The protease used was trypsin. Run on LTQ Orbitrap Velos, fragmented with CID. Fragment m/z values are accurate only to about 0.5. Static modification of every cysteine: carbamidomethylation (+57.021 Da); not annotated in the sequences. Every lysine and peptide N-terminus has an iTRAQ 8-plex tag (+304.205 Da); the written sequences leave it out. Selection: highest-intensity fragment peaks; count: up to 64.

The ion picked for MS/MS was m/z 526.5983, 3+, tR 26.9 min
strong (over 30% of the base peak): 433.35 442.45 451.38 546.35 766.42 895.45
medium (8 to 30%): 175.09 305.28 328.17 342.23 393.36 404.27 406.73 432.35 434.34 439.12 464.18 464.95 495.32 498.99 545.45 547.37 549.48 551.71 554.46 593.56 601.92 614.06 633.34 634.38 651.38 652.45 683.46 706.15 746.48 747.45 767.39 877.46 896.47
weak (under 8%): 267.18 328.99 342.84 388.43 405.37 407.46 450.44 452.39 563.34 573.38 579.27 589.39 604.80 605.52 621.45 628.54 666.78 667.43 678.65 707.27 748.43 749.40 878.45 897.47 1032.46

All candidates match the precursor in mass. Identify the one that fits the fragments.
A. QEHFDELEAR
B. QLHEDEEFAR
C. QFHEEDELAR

QLHEDEEFAR, candidate B. The matched b and y ions number 6 for A, 15 for B and 5 for C.

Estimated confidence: very high, 99%
Matched peaks: y1 at 175.09; b3²⁺ at 342.23; y3 at 393.36; b4²⁺ at 406.73; b1 at 433.35; b1 M+1 at 434.34; b5²⁺ at 464.18; b2 at 546.35; b2 M+1 at 547.37; y9²⁺ at 573.38; b7²⁺ at 593.56; y5-H2O at 633.34; y5-NH3 at 634.38; y5 at 651.38; y5 M+1 at 652.45; b3 at 683.46; y6 at 766.42; y6 M+1 at 767.39; y7-H2O at 877.46; y7 at 895.45; y7 M+1 at 896.47; y8 at 1032.46